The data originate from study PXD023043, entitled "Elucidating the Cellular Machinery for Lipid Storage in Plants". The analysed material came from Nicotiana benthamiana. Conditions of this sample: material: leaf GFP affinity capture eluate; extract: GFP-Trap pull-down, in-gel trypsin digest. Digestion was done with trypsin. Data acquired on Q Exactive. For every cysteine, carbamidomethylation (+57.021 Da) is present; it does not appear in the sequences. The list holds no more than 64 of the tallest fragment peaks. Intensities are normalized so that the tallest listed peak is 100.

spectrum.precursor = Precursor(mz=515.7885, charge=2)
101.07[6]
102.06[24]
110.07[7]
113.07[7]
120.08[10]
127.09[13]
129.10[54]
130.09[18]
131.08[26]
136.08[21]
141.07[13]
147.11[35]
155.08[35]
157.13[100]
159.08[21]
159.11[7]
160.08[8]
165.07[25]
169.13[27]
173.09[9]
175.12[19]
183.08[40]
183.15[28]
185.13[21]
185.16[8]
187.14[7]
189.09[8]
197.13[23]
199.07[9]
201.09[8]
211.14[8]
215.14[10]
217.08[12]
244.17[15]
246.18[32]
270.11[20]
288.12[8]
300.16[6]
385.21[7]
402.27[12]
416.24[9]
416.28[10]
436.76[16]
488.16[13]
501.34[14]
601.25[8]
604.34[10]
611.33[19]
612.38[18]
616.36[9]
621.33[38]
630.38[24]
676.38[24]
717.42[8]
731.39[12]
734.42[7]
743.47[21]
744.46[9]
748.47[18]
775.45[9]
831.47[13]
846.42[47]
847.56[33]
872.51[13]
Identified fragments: 147.11 -> y1 | 246.18 -> y2 | 402.27 -> y4 | 501.34 -> y5 | 630.38 -> y6 | 743.47 -> y7 | 872.51 -> y8 | 436.76 -> y8^2+ | 159.08 -> b2 | 288.12 -> b3 | 129.10 -> y1-H2O | 130.09 -> y1-NH3 | 612.38 -> y6-H2O | 141.07 -> b2-H2O | 270.11 -> b3-H2O | 131.08 -> a2 | 385.21 -> internal EVGV | 102.06 -> imm(E)
Proposed peptide: ASEIEVGVVK
Confidence: fairly confident, 90%
Modifications: none | Chemical formula: C45H79N11O16 | Precursor error: -7.9 ppm | Share of listed intensity explained: 32% | Cleavages seen: 7 of 9 | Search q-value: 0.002 | Observed mass: 1029.562 Da | Stretches of unproven order: A1-S2, G7-V8